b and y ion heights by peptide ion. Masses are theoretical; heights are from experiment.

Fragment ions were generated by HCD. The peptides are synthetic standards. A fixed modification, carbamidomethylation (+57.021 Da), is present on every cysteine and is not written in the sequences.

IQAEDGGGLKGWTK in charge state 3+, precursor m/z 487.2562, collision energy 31
1147.574 28 = y11
1018.532 113 = y10
903.505 77 = y9
846.483 35 = y8
789.462 28 = y7
673.839 179 = y13++
657.328 22 = b13++
619.356 61 = y5
609.809 1000 = y12++
574.291 186 = y11++
509.769 267 = y10++
491.261 106 = y4
452.256 206 = y9++
434.240 20 = y3
423.745 26 = y8++
313.187 32 = b3
310.182 13 = y5++
248.160 92 = y2
242.150 426 = b2
147.113 218 = y1

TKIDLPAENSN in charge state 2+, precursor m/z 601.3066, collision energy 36
982.520 130 = b9
868.477 283 = b8
744.352 48 = y7
739.435 315 = b7
668.398 76 = b6
631.268 587 = y6
571.345 1000 = b5
534.215 46 = y5
463.178 103 = y4
458.261 713 = b4
343.234 378 = b3
334.703 62 = b6++
334.136 170 = y3
230.150 663 = b2
220.093 493 = y2
133.061 881 = y1

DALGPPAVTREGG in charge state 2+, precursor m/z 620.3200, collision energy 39
1053.569 34 = y11
940.485 477 = y10
883.463 393 = y9
786.410 1000 = y8
689.358 256 = y7
618.321 187 = y6
519.252 178 = y5
470.746 6 = y10++
454.230 9 = b5
442.235 481 = y9++
418.204 52 = y4
393.709 381 = y8++
357.177 46 = b4
300.155 86 = b3
262.103 6 = y3
187.071 297 = b2
133.061 28 = y2

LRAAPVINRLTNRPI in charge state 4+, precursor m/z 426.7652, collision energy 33
713.430 44 = y6
646.893 98 = y11++
608.388 123 = b6
600.346 46 = y5
598.367 284 = y10++
548.833 1000 = y9++
530.990 5 = y14+++
509.319 18 = b5
499.299 21 = y4
496.312 10 = b9++
492.291 495 = y8++
435.269 40 = y7++
431.598 21 = y11+++
412.267 700 = b4
399.247 3 = y10+++
366.224 3 = y9+++
341.230 79 = b3
304.698 5 = b6++
270.192 40 = b2
255.163 157 = b5++
229.155 73 = y2
206.637 29 = b4++
171.118 8 = b3++
132.102 7 = y1

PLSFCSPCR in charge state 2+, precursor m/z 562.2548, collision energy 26
1026.450 185 = y8
913.365 1000 = y7
826.333 187 = y6
692.307 14 = b6
679.265 196 = y5
605.275 15 = b5
519.234 117 = y4
513.728 24 = y8++
445.245 30 = b4
432.202 66 = y3
413.670 17 = y6++
340.136 4 = y5++
335.150 5 = y2
298.176 126 = b3
211.144 284 = b2
175.119 22 = y1

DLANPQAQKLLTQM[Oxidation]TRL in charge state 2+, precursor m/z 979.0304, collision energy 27
1543.862 29 = y13
1318.751 50 = y11
1247.714 95 = y10
1192.668 65 = b11
1119.655 89 = y9
1079.584 92 = b10
991.560 172 = y8
921.517 194 = y16++
913.483 64 = b16++
878.476 214 = y7
864.975 178 = y15++
838.405 41 = b8
829.456 298 = y14++
772.435 1000 = y13++
765.392 192 = y6
710.347 77 = b7
664.345 60 = y5
639.310 23 = b6
536.286 69 = y4
414.198 118 = b4
389.251 29 = y3
300.155 129 = b3
288.203 18 = y2
229.118 127 = b2

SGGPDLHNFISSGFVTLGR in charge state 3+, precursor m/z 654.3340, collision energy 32
1416.654 36 = b14
1297.690 18 = y12
1269.586 54 = b13
1183.647 19 = y11
1125.532 56 = b11
1038.500 171 = b10
1036.579 63 = y10
925.416 452 = b9
923.495 1000 = y9
908.971 53 = y17++
880.460 53 = y16++
836.462 367 = y8
778.348 117 = b8
774.420 24 = y14++
749.430 405 = y7
717.878 19 = y13++
692.409 265 = y6
664.305 57 = b7
635.297 16 = b13++
563.270 18 = b11++
545.341 492 = y5
519.754 39 = b10++
463.212 107 = b9++
446.272 619 = y4
414.162 13 = b5
389.678 19 = b8++
345.224 133 = y3
273.174 14 = y5++
232.140 63 = y2
202.082 51 = b3
175.119 55 = y1
145.061 82 = b2

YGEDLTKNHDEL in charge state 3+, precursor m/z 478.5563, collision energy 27
1084.527 18 = y9
969.500 12 = y8
856.416 61 = y7
755.368 47 = y6
651.784 47 = b11++
635.799 1000 = y11++
607.288 141 = y10++
587.262 49 = b10++
578.246 11 = b5
542.767 96 = y9++
529.749 9 = b9++
513.230 15 = y4
485.254 58 = y8++
465.162 25 = b4
428.712 22 = y7++
378.188 7 = y6++
376.171 7 = y3
350.135 12 = b3
261.145 15 = y2
221.092 54 = b2
132.102 43 = y1

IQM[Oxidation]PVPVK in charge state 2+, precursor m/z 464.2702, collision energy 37
814.449 8 = y7
686.391 81 = y6
682.359 9 = b6
585.307 18 = b5
539.355 223 = y5
442.302 55 = y4
389.185 48 = b3
343.234 1000 = y3
270.181 25 = y5++
246.181 89 = y2
242.150 238 = b2
147.113 360 = y1

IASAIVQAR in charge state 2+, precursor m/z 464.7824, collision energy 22
815.473 220 = y8
744.436 1000 = y7
683.409 5 = b7
657.404 153 = y6
586.367 309 = y5
555.350 22 = b6
473.283 467 = y4
456.282 345 = b5
408.240 25 = y8++
374.215 123 = y3
372.722 118 = y7++
343.198 143 = b4
329.206 7 = y6++
293.687 44 = y5++
272.160 125 = b3
246.156 36 = y2
185.128 572 = b2
175.119 14 = y1

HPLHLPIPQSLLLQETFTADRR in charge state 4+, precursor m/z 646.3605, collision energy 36
1123.549 16 = y9
1049.586 19 = y18++
993.044 88 = y17++
944.518 26 = y16++
887.976 1000 = y15++
866.448 54 = y7
839.450 200 = y14++
808.483 104 = b7
775.420 472 = y13++
731.904 106 = y12++
695.399 21 = b6
675.362 142 = y11++
618.820 127 = y10++
598.346 395 = b5
592.320 67 = y15+++
562.278 60 = y9++
485.262 183 = b4
433.728 23 = y7++
404.745 61 = b7++
348.203 284 = b3
331.220 180 = y2
299.677 145 = b5++
243.135 53 = b4++
235.119 66 = b2
175.119 114 = y1
166.114 28 = y2++